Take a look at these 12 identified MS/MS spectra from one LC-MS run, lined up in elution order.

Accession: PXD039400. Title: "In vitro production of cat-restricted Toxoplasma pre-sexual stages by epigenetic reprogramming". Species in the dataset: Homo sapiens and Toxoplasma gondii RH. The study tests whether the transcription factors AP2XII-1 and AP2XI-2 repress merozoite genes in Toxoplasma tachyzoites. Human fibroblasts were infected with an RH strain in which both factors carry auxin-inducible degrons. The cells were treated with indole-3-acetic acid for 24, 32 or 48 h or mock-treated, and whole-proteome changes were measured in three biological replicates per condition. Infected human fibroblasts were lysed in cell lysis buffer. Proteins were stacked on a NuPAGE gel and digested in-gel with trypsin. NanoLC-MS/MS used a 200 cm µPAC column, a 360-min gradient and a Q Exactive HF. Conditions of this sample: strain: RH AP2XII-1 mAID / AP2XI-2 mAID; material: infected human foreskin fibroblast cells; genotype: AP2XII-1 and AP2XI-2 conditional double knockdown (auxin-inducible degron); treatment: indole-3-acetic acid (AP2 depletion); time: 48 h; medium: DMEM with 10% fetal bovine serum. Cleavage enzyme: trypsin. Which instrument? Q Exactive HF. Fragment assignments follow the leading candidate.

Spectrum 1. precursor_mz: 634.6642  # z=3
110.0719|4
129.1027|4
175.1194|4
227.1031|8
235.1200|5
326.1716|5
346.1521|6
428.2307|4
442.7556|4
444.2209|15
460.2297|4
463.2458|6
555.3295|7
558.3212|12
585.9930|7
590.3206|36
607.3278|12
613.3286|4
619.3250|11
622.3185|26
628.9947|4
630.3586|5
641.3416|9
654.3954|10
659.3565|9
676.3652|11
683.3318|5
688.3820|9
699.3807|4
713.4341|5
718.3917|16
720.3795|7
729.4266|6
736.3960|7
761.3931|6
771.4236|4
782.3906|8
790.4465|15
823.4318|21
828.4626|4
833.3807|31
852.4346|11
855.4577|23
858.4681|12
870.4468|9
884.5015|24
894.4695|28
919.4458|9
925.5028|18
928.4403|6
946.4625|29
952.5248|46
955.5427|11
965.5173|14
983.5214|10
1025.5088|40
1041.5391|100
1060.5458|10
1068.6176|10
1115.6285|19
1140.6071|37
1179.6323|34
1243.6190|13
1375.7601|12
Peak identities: 175.1194 y1, 683.3318 y5, 782.3906 y6, 919.4458 y7, 460.2297 y7++, 1243.6190 y10, 622.3185 y10++, 720.3795 y12++, 235.1200 b2, 659.3565 b6, 870.4468 b8, 983.5214 b9, 619.3250 y5-CH4SO, 718.3917 y6-CH4SO, 428.2307 y7-CH4SO++, 1179.6323 y10-CH4SO, 590.3206 y10-CH4SO++, 1375.7601 y12-CH4SO, 688.3820 y12-CH4SO++, 761.3931 y13-NH3++, 346.1521 b3-H2O, 641.3416 b6-H2O, 852.4346 b8-H2O, 965.5173 b9-H2O, 955.5427 a9, 613.3286 precursor-CH4SO+++, 628.9947 precursor-NH3+++, 110.0719 H immonium
Ranked matches:
* HPEVPVPNLHVM[+15.9949]M[+15.9949]TLR - 99%
Order taken from the database: H1-P2, E3-V4, P5-V6, P7-N8, M12-L15

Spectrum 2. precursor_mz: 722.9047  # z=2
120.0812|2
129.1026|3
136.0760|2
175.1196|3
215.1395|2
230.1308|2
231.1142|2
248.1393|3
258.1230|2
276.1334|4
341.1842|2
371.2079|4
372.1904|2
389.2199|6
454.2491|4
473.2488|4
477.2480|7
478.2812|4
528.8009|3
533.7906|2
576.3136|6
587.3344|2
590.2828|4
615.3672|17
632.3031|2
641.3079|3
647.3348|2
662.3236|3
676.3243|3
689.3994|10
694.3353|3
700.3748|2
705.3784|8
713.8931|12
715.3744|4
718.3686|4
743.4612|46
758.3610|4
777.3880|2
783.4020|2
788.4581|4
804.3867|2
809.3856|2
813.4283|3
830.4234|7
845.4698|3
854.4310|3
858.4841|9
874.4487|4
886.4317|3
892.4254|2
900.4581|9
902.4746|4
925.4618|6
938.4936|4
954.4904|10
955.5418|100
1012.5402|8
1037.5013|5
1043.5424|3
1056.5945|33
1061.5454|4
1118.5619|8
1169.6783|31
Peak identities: 175.1196 y1, 615.3672 y5, 743.4612 y6, 858.4841 y7, 955.5418 y8, 478.2812 y8++, 1056.5945 y9, 528.8009 y9++, 1169.6783 y10, 276.1334 b2, 389.2199 b3, 258.1230 b2-H2O, 371.2079 b3-H2O, 372.1904 b3-NH3, 473.2488 b4-NH3, 813.4283 b7-NH3, 248.1393 a2, 713.8931 precursor-H2O++, 215.1395 internal-LT, 341.1842 internal-PDK, 120.0812 F immonium
Ranked matches:
* QFLTPDKPVMLR - 99%
Order taken from the database: Q1-F2, P8-L11

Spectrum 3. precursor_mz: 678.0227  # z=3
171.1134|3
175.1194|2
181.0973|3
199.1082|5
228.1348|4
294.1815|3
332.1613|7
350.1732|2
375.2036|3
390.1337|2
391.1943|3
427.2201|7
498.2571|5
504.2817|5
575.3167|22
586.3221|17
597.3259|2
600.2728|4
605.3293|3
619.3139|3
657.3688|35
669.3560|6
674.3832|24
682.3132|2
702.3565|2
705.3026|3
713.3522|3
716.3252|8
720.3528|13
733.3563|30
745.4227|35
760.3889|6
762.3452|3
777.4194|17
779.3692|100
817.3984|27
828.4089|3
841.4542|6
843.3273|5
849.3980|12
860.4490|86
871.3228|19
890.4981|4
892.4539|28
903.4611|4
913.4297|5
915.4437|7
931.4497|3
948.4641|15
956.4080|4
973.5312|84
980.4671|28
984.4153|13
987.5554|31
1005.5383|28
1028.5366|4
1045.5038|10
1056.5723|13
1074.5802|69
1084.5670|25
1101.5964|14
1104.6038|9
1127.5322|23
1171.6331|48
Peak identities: 777.4194 y6, 890.4981 y7, 987.5554 y8, 1101.5964 y9, 619.3139 b5, 733.3563 b6, 931.4497 b8, 1045.5038 b9, 760.3889 y6-NH3, 1084.5670 y9-NH3, 669.3560 b6-CH4SO, 716.3252 b6-NH3, 903.4611 a8
Ranked matches:
* KTM[+15.9949]EINPTNPIMEELKK - 90%
Order taken from the database: K1-I5, P7-T8, M12-K17

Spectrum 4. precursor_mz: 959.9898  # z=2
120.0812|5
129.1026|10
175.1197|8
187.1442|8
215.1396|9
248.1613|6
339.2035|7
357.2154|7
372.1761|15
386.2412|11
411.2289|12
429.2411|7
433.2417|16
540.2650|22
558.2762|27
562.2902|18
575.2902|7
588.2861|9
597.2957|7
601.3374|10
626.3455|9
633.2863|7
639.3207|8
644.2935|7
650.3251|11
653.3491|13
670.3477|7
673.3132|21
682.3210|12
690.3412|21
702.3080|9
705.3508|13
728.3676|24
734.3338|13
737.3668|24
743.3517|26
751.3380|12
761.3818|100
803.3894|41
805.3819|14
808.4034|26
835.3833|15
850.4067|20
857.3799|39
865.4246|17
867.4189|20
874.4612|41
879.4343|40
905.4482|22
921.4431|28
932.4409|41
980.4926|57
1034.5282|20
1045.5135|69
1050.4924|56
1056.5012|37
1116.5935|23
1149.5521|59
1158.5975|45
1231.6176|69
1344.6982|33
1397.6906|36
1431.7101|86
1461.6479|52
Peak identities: 248.1613 y2, 433.2417 y4, 562.2902 y5, 690.3412 y6, 761.3818 y7, 874.4612 y8, 1116.5935 y10, 1231.6176 y11, 1344.6982 y12, 1431.7101 y13, 357.2154 b3, 575.2902 b5, 803.3894 b7, 932.4409 b8, 1045.5135 b9, 1158.5975 b10, 129.1026 y1-H2O, 673.3132 y6-NH3, 339.2035 b3-H2O, 670.3477 b6-H2O
Ranked matches:
* KLDMSLDELIAQENATK - 90%
Order taken from the database: K1-D3, N14-A15, T16-K17

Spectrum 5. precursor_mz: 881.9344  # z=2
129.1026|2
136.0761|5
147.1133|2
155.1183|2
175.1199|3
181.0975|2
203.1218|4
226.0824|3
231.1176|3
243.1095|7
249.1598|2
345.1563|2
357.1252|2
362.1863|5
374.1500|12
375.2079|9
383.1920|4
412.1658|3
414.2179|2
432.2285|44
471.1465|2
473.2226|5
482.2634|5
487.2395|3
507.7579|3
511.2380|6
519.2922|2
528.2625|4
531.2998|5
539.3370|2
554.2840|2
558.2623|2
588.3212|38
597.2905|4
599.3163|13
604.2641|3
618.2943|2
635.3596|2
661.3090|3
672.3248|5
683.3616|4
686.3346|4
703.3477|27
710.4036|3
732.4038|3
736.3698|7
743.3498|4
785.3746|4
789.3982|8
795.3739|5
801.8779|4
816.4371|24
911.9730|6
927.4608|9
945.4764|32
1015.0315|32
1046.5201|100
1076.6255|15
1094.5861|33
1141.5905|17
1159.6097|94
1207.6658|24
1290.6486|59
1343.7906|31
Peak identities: 147.1133 y1, 375.2079 y3, 432.2285 y4, 531.2998 y5, 588.3212 y6, 703.3477 y7, 816.4371 y8, 945.4764 y9, 1046.5201 y10, 1159.6097 y11, 1290.6486 y12, 231.1176 b2, 345.1563 b3, 473.2226 b4, 604.2641 b5, 129.1026 y1-H2O, 414.2179 y4-H2O, 927.4608 y9-H2O, 1141.5905 y11-H2O, 203.1218 a2, 243.1095 internal-NQ, 374.1500 internal-MNQ, 487.2395 internal-NQML
Ranked matches:
* VMNQMLTEIDGVGPMK - 99%
Order taken from the database: V1-M2, P14-M15

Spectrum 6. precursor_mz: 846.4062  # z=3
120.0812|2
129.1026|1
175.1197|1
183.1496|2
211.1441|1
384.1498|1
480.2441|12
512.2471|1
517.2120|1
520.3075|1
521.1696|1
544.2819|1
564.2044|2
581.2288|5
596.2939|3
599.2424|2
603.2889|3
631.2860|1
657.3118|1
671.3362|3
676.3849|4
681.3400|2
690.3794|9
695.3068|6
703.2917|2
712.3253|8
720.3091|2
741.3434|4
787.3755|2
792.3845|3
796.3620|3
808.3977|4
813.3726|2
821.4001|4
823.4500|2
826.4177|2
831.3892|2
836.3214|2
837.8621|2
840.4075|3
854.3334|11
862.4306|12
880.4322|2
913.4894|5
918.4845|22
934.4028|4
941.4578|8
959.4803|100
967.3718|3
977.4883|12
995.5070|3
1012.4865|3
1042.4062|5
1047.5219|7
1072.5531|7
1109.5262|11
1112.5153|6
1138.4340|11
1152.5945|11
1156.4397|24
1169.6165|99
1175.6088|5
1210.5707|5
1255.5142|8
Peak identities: 690.3794 y6, 862.4306 y8, 959.4803 y9, 480.2441 y9++, 1072.5531 y10, 1169.6165 y11, 581.2288 b5, 854.3334 b8, 1042.4062 b10, 1156.4397 b11, 1255.5142 b12, 129.1026 y1-H2O, 941.4578 y9-H2O, 1152.5945 y11-NH3, 1210.5707 y23-H2O++, 836.3214 b8-H2O, 967.3718 b9-H2O, 1138.4340 b11-H2O, 840.4075 precursor-H2O+++, 183.1496 internal-LP-CO, 211.1441 internal-LP, 384.1498 internal-PGDN, 599.2424 internal-PGDNNT, 120.0812 F immonium
Ranked matches:
* VSFSC[+57.0215]GTDMGNVLPLPGDNNTITK - 90%
Order taken from the database: V1-C5, G6-D8, M9-G10, G17-D18, N19-K24

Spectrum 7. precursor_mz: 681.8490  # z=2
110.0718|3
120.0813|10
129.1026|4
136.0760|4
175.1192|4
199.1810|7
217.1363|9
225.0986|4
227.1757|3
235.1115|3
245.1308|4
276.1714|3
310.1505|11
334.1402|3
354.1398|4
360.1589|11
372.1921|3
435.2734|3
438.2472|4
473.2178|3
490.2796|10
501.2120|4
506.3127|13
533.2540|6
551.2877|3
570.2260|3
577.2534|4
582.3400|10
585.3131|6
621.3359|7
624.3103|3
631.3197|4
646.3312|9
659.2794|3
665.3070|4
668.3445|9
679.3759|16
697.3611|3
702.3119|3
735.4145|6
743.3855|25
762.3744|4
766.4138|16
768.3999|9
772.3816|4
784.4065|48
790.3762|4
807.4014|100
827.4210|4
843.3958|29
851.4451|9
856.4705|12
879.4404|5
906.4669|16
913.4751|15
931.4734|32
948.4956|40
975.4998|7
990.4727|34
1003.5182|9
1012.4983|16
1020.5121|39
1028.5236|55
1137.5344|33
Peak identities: 310.1505 y3, 438.2472 y4, 585.3131 y5, 856.4705 y8, 1003.5182 y9, 245.1308 b2, 360.1589 b3, 665.3070 b6, 768.3999 y7-NH3, 217.1363 a2, 110.0718 H immonium, 120.0813 F immonium
Ranked matches:
* MLDFASLFKPGH - 90%
Order taken from the database: M1-L2, A5-S6, P10-H12

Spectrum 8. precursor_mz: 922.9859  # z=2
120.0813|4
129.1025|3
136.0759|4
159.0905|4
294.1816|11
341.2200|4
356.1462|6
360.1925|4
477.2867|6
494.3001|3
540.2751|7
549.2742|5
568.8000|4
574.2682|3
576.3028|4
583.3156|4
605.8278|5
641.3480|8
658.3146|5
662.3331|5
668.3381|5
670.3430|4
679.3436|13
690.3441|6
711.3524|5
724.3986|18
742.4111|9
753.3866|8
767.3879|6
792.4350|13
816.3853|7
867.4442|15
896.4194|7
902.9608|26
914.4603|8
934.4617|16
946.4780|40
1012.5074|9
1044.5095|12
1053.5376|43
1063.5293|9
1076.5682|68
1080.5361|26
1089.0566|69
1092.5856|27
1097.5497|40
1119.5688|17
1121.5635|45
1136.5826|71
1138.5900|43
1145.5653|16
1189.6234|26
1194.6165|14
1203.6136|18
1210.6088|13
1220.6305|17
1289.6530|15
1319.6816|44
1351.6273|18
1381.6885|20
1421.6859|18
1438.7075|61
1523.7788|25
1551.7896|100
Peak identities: 294.1816 y2, 494.3001 y4, 724.3986 y6, 1092.5856 y9, 753.3866 b6, 1121.5635 b9, 1220.6305 b10, 1438.7075 b12, 1551.7896 b13, 129.1025 y1-H2O, 360.1925 b3-H2O, 1203.6136 b10-NH3, 1421.6859 b12-NH3, 767.3879 b13-H2O++, 120.0813 F immonium, 136.0759 Y immonium
Ranked matches:
* ITYFLDRPDVMSLFK - 90%
Order taken from the database: I1-D6, R7-D9, F14-K15

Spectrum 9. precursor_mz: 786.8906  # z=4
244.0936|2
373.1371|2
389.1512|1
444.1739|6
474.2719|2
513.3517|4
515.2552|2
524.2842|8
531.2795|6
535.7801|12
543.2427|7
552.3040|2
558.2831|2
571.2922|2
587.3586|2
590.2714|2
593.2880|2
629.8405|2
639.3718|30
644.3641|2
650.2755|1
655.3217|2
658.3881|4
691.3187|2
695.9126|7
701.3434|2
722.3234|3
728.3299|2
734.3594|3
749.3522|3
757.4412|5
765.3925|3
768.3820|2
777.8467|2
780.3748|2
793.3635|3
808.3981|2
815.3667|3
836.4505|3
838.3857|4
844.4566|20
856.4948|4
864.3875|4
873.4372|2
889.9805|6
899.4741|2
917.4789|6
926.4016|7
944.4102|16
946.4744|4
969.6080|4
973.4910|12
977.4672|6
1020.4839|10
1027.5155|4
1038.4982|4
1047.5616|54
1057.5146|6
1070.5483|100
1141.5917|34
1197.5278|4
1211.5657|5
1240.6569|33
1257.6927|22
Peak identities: 474.2719 y4, 587.3586 y5, 658.3881 y6, 844.4566 y8, 973.4910 y9, 1070.5483 y10, 535.7801 y10++, 1141.5917 y11, 571.2922 y11++, 1240.6569 y12, 873.4372 y17++, 244.0936 b2, 373.1371 b3, 444.1739 b4, 543.2427 b5, 728.3299 b7, 815.3667 b8, 944.4102 b9, 926.4016 b9-H2O, 1197.5278 b12-H2O
Ranked matches:
* NEEAVGQSELASLASSMTVVAPEGEALEVAR - 99%
Order taken from the database: N1-E2, G6-Q7, L10-A14, S15-V19, G24-E25, E28-R31

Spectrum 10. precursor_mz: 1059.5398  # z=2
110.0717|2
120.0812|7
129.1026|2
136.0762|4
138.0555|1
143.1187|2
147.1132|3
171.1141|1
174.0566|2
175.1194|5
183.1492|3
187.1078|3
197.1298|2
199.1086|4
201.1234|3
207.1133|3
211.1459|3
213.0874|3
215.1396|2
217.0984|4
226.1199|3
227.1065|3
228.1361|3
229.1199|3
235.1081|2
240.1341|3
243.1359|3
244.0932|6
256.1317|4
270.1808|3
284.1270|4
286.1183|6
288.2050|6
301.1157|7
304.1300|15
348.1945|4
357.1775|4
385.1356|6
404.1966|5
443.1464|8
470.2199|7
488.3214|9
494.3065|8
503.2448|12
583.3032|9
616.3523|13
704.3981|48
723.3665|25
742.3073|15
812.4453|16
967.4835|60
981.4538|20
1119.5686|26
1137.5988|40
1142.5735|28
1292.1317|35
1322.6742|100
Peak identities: 147.1132 y1, 723.3665 y6, 967.4835 y8, 1137.5988 y10, 1322.6742 y12, 235.1081 b2, 981.4538 b9, 129.1026 y1-H2O, 217.0984 b2-H2O, 304.1300 b3-H2O, 207.1133 a2, 143.1187 internal-GI-CO, 171.1141 internal-GI, 187.1078 internal-SV, 201.1234 internal-DI-CO, 228.1361 internal-IN, 229.1199 internal-DI, 348.1945 internal-TFV, 120.0812 F immonium
Ranked matches:
* FSSVFDINAGIMLNDTFVK - 90%
Order taken from the database: F1-S2, S3-I7, N8-A9, G10-I11, M12-L13, N14-V18

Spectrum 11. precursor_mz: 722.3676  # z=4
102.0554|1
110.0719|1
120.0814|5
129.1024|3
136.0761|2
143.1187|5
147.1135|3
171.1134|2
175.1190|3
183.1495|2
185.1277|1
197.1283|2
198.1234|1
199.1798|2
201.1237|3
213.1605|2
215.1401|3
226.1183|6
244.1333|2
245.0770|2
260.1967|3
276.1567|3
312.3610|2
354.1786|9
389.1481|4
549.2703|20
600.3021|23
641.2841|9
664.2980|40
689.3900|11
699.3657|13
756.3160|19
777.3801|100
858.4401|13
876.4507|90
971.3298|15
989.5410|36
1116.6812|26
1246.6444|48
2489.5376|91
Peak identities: 147.1135 y1, 276.1567 y2, 549.2703 y4, 664.2980 y5, 777.3801 y6, 876.4507 y7, 989.5410 y8, 1246.6444 y10, 171.1134 b2, 129.1024 y1-H2O, 858.4401 y7-H2O, 143.1187 a2, 198.1234 internal-PQ-CO, 213.1605 internal-IV, 226.1183 internal-PQ, 245.0770 internal-ED, 354.1786 internal-PQQ, 389.1481 internal-LDC[+57.0215], 102.0554 E immonium
Ranked matches:
* GIPQQSAEDSSVVDKVEQIVLDC[+57.0215]LEK - 90%
Order taken from the database: G1-I2, P3-V16, E17-Q18, C23-L24

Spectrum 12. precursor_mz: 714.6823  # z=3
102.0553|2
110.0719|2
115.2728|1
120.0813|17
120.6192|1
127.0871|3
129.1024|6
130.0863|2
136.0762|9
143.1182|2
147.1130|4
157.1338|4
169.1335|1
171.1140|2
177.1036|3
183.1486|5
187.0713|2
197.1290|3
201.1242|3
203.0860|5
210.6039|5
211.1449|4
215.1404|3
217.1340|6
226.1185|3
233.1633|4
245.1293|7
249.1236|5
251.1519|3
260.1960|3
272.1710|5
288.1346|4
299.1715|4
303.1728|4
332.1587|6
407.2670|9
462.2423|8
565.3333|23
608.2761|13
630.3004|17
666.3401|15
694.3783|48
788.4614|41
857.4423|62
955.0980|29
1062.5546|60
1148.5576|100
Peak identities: 147.1130 y1, 260.1960 y2, 407.2670 y3, 565.3333 y5, 694.3783 y6, 857.4423 y7, 1148.5576 y10, 203.0860 b2, 129.1024 y1-H2O, 130.0863 y1-NH3, 187.0713 internal-EG, 201.1242 internal-LS, 217.1340 internal-PF-CO, 245.1293 internal-PF, 249.1236 internal-TF, 332.1587 internal-SPF, 102.0553 E immonium, 120.0813 F immonium, 136.0762 Y immonium
Ranked matches:
* AMSPFFEALSGFYEGTFLK - 90%
Order taken from the database: A1-M2, S3-L9, S10-F12, G15-T16